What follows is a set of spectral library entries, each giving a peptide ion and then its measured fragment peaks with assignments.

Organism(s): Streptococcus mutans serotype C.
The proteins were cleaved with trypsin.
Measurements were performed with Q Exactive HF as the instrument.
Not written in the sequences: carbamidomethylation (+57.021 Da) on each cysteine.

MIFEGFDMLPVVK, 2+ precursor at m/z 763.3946
(120.0807 999) [F immonium];(217.1367 996) [a2+];(442.3016 924) [y4+];(245.1316 467) [b2+];(303.6881 443);(129.1022 424) [y1-H2O+];
(1005.5416 404) [y9+];(157.1332 336);(172.1153 259);(136.0758 257);(249.1246 224) [FE-CO internal];(197.1287 219) [PV internal];
(303.6457 213);(277.1182 123) [FE internal];(1281.6642 120) [y11+];(242.1491 110);(246.1812 96) [y2+];(185.1653 95);
(169.1335 92) [PV-CO internal];(147.1128 87) [y1+];(171.1135 86);(801.4504 85) [y7+];(504.2568 83);(270.1807 82);
(233.1639 80);(1282.6350 80);(143.1178 79)
Confidence: 0.99

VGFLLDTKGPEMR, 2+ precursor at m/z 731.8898
(903.4874 999);(620.2993 776);(120.0807 617) [F immonium];(933.4460 560) [y8+];(315.1297 512);(1046.5326 500) [y9+];
(1002.5557 477);(186.0874 436);(589.2756 410) [y5+];(818.4177 409) [y7+];(832.4510 386);(304.1647 375) [b3+];
(435.2194 346);(1149.6234 270);(417.1770 183);(298.1028 183);(217.0424 180);(318.1810 179) [GFL internal];
(389.2530 175) [a4+];(306.1586 172) [y2+];(1047.5220 168);(445.1705 166);(462.1955 159);(391.1598 153);
(169.0605 151);(129.1022 149) [a2+];(1159.5952 147) [y10+];(348.1885 142);(615.2768 134);(717.3725 121) [y6+];
(277.1172 118);(544.2422 116);(516.2457 93);(244.0919 72);(632.3040 67);(233.1646 66);
(532.2553 64) [y4+];(682.3527 63) [y12++];(141.0661 63);(303.6499 62);(291.1662 58);(434.2019 57);
(561.2610 57);(204.1341 52);(417.2455 52) [b4+];(563.2775 51);(175.1193 49) [y1+];(399.1629 49);
(587.2835 47);(358.1745 44);(342.2022 43) [LLD internal];(523.7666 42) [y9++];(546.2678 40);(376.1812 39);
(580.3037 39) [y10++];(259.1433 39);(372.2230 39);(572.2458 39) [y5-NH3+];(247.1433 38);(273.1592 38);
(249.1228 37);(270.1810 36);(272.6613 33)
Confidence: 0.99

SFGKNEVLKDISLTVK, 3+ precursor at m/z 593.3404
(129.1023 999) [y1-H2O+];(207.1127 875) [a2+];(171.1490 594);(147.1128 473) [y1+];(355.0691 310);(130.0862 293) [y1-NH3+];
(775.4594 289) [y7+];(216.0463 287);(938.3711 264);(199.1440 236);(303.6725 228);(772.4490 226) [y14++];
(260.1975 220);(903.5449 187) [y8+];(1066.4636 172);(790.3792 139);(285.0087 132);(663.3047 129) [b6+];
(823.3469 127);(186.1237 126);(401.2030 126);(660.4294 124) [y6+];(690.3994 121);(246.1816 116) [y2+];
(762.3786 112) [b7+];(1016.6256 109) [y9+];(679.8980 104) [y12++];(235.1078 68) [b2+];(920.3519 67);(1179.5436 66);
(347.2292 66) [y3+];(201.1234 60);(1320.5498 59);(343.1618 56) [NEV internal];(242.1852 55);(300.1566 54);
(547.3438 53) [y5+];(590.3249 50);(757.4307 48);(875.4673 48) [b8+];(793.4253 46);(692.3062 46);
(243.1339 46);(680.3274 46);(490.2516 45);(296.1601 44);(136.0754 44);(162.0911 44);
(272.1601 43);(500.2828 43);(159.0768 43);(375.2263 43);(641.3590 42);(333.1898 41) [FGK internal];
(173.1289 40);(1308.6050 38);(157.0977 36);(183.1129 36);(171.1136 35);(429.2164 35);
(197.1273 34);(299.0614 34);(420.2231 33) [b4+];(217.0987 32) [b2-H2O+]
Confidence: 0.99

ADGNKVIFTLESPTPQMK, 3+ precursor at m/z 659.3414
(503.2617 999) [y4+];(136.0751 734);(701.3621 537) [y6+];(788.3900 514) [y7+];(917.4357 319) [y8+];(946.4993 278) [b9+];
(226.1179 270) [PQ internal];(215.9854 247);(698.3792 245) [b7+];(928.4898 237) [b9-H2O+];(585.2955 206) [b6+];(186.1229 205);
(845.4553 164) [b8+];(215.1381 160) [TL internal];(604.3121 157) [y5+];(278.1505 156) [y2+];(303.6575 152);(187.1432 140) [TL-CO internal];
(147.1121 134) [y1+];(899.4197 131) [y8-H2O+];(486.2331 122) [b5+];(929.4749 109) [b9-NH3+];(357.1583 108) [PQM internal];(233.0907 106);
(351.1842 100) [y6++];(1030.5020 96);(171.1123 95);(567.2870 92) [b6-H2O+];(614.2957 92);(279.0957 90);
(251.1020 89);(204.1329 87);(175.1181 53);(243.1329 53) [LE internal];(683.3506 52) [y6-H2O+];(465.2419 51) [b9-NH3++];
(185.0917 49) [SP internal];(846.4387 48);(1192.5219 47);(233.1639 47);(187.0702 46) [b2+];(615.2846 45);
(199.0704 44);(919.4374 42);(185.1634 41);(389.1837 40) [y3-NH3+];(833.3942 39);(680.3653 39) [b7-H2O+];
(344.1920 39);(808.3845 39);(1131.5336 38);(936.4258 38);(318.1751 38);(595.2823 38);
(703.3721 38);(375.1645 37);(770.3762 36) [y7-H2O+];(605.3069 36);(668.3373 35);(888.3914 35);
(1059.5496 34);(141.1013 34);(231.1124 34);(887.4032 34)
Confidence: 0.99